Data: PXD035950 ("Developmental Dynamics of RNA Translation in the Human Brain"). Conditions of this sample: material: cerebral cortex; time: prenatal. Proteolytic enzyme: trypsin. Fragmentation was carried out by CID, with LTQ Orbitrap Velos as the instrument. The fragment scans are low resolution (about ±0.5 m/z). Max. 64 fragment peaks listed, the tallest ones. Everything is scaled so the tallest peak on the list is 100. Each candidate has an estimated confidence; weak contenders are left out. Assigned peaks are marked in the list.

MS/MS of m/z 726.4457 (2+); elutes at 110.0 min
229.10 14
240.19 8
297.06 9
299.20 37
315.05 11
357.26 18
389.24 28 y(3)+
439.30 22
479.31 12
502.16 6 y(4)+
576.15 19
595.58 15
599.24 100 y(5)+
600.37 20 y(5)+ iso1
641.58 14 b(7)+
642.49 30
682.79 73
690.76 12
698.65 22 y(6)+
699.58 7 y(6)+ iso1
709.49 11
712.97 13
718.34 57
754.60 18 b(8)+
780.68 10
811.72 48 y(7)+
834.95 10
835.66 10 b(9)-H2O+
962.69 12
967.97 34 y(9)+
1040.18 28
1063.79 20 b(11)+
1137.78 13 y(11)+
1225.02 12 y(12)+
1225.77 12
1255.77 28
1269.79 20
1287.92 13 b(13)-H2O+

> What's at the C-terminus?
Lysine (K)

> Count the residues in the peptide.
The peptide has 14 residues.

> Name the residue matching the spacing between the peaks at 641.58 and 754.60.
Here the gap is 113.02, a match for leucine or isoleucine (L/I) with its residue mass of 113.08.

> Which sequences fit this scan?
NISIGGVLVPLELK - confident, 99%

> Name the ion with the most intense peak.
The ion y(5)+ gives the peak at m/z 599.24; it corresponds to the last 5 residues (PLELK), charge 1+.

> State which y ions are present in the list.
y3, y4, y5, y6, y7, y9, y11 and y12.